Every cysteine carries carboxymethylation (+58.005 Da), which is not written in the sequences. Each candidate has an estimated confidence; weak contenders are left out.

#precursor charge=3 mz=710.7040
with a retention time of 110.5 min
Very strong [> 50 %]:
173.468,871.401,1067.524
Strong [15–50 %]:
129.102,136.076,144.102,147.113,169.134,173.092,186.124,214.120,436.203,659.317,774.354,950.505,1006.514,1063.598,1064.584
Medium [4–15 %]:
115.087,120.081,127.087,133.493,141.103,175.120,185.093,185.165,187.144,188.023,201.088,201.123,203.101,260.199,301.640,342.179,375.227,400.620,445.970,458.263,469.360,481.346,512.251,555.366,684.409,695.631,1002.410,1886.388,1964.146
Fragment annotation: y1 +R = 175.120; y4 +YSS = 512.251; y5 +F = 659.317; y6 +D = 774.354; y7 +P = 871.401; y7^2 = 436.203; y9 +PV = 1067.524; b2 +NV = 214.120; b3 +Q = 342.179; b9 = 950.505; b10 +L = 1063.598; a2 = 186.124; internal VT = 201.123; imm F = 120.081; imm Y = 136.076
Best match: NVQVTLHTGLPVPDFYSSR 99%
Mods: none
Molecular formula: C96H148N26O29
Calculated monoisotopic mass: 2129.0906 Da
Mass error: -0.2 ppm
Explained intensity: 50%
Bond coverage: 9 of 18
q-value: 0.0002
Species: Homo sapiens
Stretches of unproven order: N1-V2, V4-G9, P11-V12, Y16-S18

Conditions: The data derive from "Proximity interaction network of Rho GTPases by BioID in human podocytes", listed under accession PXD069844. Derived from Homo sapiens. Conditions of this sample: material: immortalized podocytes, streptavidin pulldown; treatment: BioID bait Rac1; genotype: nucleotide-free mutant. Digestion protease: trypsin. The spectra were recorded on Orbitrap Fusion.